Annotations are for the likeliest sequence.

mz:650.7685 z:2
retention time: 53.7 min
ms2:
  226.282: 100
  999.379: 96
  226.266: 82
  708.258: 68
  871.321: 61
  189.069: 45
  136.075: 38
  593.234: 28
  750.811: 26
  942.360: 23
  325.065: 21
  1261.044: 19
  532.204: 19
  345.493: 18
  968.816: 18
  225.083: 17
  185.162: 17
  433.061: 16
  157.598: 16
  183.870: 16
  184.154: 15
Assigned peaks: 593.234 [y4], 708.258 [y5], 871.321 [y6], 942.360 [y7], 999.379 [y8], 189.069 [b2], 136.075 [imm(Y)]
Likeliest peptide: MGIGAYN[Deamidated]EEC[Carbamidomethyl]R (firm)
Modifications: deamidation on N7 and carbamidomethylation on C10
Monoisotopic mass: 1299.5224 Da
Intensity explained: 47%
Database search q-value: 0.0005
Neutral mass: 1299.522 Da
Order taken from the database: M1-G2, E8-R11

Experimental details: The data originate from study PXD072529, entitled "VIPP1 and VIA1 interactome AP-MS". Organisms in this study: Synechocystis sp. PCC 6803 and Chlamydomonas reinhardtii. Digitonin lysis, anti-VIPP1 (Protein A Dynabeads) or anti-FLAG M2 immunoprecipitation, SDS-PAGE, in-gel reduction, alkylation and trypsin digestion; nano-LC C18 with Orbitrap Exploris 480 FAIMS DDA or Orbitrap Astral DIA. Experimental condition: extract: co-immunoprecipitation eluate, in-gel trypsin digest. The protease here was trypsin. Peptides were fragmented with HCD.